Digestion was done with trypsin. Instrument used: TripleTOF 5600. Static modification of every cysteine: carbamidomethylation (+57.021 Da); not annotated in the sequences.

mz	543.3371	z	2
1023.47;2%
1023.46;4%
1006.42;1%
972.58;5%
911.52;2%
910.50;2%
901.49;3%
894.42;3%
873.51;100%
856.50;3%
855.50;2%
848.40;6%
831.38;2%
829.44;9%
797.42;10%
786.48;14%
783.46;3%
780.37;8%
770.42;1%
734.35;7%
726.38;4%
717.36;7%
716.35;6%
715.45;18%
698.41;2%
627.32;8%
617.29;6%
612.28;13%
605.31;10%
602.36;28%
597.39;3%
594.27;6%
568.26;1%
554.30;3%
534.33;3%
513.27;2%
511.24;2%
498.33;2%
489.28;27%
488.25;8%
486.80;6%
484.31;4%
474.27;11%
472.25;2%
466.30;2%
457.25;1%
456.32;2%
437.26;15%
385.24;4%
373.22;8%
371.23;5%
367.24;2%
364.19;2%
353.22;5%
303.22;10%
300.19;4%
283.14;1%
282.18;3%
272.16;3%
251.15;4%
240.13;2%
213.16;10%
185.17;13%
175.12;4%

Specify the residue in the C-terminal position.
Arginine, i.e. R.

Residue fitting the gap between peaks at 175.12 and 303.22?
The step is 128.10; lysine (K) has residue mass 128.09 and matches it.

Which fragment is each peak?
175.12 y1 +R, 303.22 y2 +K, 489.28 y4 +GE, 602.36 y5 +L, 715.45 y6 +L, 786.48 y7 +A, 873.51 y8 +S, 437.26 y8²⁺, 972.58 y9 +V, 486.80 y9²⁺, 213.16 b2 +LV, 300.19 b3 +S, 371.23 b4 +A, 484.31 b5 +L, 597.39 b6 +L, 783.46 b8 +GE, 472.25 y4-NH3, 855.50 y8-H2O, 856.50 y8-NH3, 282.18 b3-H2O, 353.22 b4-H2O, 466.30 b5-H2O, 185.17 a2, 456.32 a5, 534.33 precursor-H2O²⁺, 272.16 internal-SAL, 385.24 internal-SALL

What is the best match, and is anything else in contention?
LVSALLGEKR
Est. probability: 0.99
Competing matches: -

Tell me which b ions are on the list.
b2, b3, b4, b5, b6 and b8.

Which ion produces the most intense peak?
Peak m/z 873.51 -> y8: the last 8 residues (SALLGEKR), charge 1+.